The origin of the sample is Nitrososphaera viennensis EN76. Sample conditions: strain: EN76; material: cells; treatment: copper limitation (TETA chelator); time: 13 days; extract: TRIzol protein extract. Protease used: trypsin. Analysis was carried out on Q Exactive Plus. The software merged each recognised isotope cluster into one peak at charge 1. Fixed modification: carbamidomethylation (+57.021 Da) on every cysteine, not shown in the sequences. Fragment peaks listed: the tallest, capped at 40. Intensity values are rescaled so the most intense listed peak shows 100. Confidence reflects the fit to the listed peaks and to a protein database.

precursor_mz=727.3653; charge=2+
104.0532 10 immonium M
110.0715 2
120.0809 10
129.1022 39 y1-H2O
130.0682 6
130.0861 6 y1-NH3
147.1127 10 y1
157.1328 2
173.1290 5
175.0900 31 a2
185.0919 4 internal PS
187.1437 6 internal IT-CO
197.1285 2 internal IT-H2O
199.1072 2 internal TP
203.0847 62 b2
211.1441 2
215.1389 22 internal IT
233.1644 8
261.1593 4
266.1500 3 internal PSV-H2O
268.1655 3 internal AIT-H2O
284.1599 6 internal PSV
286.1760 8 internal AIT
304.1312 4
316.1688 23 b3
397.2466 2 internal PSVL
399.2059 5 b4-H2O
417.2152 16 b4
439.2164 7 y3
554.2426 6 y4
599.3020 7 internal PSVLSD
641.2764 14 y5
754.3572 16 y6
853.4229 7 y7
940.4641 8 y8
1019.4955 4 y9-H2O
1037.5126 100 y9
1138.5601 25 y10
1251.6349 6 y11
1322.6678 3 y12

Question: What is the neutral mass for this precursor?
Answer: Multiplying (m/z − 1.00728) by 2 gives a neutral mass of 1452.716 Da.

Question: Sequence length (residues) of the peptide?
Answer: The peptide is 13 residues long.

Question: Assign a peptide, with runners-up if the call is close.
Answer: MAITPSVLSDYEK
Certainty: 99%

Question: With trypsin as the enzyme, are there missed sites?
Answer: Count: 0.